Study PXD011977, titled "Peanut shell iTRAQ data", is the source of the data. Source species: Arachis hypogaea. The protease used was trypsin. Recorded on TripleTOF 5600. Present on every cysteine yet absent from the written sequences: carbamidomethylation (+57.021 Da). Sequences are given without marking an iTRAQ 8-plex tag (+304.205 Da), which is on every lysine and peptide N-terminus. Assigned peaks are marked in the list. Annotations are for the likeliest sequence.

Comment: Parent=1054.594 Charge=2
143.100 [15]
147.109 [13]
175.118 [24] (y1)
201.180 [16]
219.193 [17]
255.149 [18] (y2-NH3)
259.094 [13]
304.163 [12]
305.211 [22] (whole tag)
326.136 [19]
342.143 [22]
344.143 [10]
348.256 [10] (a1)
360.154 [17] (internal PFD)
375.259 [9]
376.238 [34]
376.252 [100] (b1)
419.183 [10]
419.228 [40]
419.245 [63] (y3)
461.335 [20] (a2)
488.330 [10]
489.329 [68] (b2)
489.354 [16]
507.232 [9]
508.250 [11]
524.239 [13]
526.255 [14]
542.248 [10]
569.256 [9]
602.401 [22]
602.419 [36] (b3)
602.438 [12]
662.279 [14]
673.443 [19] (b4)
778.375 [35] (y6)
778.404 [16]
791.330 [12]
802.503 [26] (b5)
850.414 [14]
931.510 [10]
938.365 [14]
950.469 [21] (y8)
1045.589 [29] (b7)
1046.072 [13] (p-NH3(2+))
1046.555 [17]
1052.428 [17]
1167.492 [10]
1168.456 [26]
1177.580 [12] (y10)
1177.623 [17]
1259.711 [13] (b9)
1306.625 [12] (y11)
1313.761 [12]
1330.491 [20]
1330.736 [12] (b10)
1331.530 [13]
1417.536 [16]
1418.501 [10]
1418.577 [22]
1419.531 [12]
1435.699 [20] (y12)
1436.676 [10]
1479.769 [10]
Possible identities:
1. AIIAEENLTAPFDFPR: very high
Chemical formula: C90[13C]7H150N23[15N]O28; Taxon: Arachis hypogaea; Measured neutral mass: 2107.173 Da; Stretches of unproven order: P11-D13, F14-P15